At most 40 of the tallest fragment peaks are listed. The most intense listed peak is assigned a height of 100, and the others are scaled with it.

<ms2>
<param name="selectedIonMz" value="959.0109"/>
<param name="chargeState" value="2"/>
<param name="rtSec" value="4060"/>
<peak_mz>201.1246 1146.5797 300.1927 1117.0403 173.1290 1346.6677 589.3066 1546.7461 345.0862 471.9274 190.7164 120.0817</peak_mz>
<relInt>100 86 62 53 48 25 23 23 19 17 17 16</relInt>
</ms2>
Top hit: SLVASLAEPDFVVTDFAK[Label:13C(6)15N(2)] (0.90)
Precursor error: +2.6 ppm
Backbone bonds with an ion: 5 of 17
Protein: Ubiquitin-like modifier-activating enzyme 1 (UBA1, P22314)
Residues: 305-322
Measured neutral mass: 1916.007 Da
Residues whose order the peaks leave open: S1-L2, A4-L6, A7-E8, P9-V13, T14-K18
Fragment ions:
  120.0817 Imm-F
  173.1290 a2
  201.1246 b2
  300.1927 b3
  589.3066 y5
  1146.5797 y10
  1346.6677 y12

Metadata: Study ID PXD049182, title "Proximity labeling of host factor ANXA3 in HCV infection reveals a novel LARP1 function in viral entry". Conditions of this sample: organism: Homo sapiens; hepatitis C virus; strain: Huh7.5; material: cell lysate streptavidin pull-down; extract: biotinylated proteins, streptavidin enrichment, in-gel trypsin digest. Protease used: trypsin. Instrument: Q Exactive (fragmentation by HCD).